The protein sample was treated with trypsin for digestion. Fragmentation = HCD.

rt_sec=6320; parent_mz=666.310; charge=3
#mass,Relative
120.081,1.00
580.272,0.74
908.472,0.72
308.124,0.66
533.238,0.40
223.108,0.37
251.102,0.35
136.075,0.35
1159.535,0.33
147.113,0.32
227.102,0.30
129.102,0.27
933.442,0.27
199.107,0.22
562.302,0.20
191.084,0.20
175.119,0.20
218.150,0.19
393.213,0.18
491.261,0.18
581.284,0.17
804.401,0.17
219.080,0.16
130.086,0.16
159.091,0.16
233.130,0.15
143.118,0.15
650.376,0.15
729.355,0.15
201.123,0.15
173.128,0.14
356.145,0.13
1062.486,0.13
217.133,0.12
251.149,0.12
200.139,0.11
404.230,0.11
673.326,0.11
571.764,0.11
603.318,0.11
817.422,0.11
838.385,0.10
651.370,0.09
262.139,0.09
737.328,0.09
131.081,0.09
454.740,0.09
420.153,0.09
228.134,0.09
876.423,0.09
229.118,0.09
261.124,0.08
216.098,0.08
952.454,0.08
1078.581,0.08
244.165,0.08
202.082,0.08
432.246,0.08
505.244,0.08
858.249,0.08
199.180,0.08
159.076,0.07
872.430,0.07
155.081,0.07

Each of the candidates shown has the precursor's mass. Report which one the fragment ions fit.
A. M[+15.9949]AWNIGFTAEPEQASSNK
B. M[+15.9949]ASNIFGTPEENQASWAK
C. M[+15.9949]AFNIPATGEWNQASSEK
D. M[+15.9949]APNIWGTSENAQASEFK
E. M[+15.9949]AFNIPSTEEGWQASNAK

Answer: B
b and y ion matches: 4 for A, 15 for B, 2 for C, 3 for D and 4 for E.

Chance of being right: 99%
Peak identities:
147.113 y1
218.150 y2
404.230 y3
491.261 y4
562.302 y5
804.401 y7
933.442 y8
1062.486 y9
1159.535 y10
580.272 y10++
219.080 b2
420.153 b4
533.238 b5
737.328 b7
838.385 b8
129.102 y1-H2O
130.086 y1-NH3
200.139 y2-H2O
201.123 y2-NH3
673.326 y6-NH3
571.764 y10-NH3++
155.081 b2-CH4SO
191.084 a2
505.244 a5
131.081 int AS-CO
159.076 int AS
199.107 int TP
202.082 int SN
227.102 int PE
228.134 int NI
356.145 int PEE
120.081 F immonium
159.091 W immonium